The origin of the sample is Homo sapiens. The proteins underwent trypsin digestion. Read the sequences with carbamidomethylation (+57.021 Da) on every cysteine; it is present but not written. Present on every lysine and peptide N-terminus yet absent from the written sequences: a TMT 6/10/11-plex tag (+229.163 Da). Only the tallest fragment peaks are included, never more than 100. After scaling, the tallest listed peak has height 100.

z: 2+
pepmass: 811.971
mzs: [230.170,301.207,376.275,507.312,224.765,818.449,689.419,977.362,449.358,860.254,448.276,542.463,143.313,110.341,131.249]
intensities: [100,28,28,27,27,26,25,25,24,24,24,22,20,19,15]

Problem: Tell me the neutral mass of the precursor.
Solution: Neutral mass: 1621.927 Da; formula: (m/z − 1.00728) × 2.

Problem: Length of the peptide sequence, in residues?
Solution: 10 amino acid residues.

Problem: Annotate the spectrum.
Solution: tag ion at 230.170, b1 at 301.207, y1 at 376.275, b2 at 448.276, y2 at 507.312, b4 at 689.419

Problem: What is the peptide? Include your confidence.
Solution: AFLQEAQVMK, probability 99%

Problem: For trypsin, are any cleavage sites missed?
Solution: None were missed.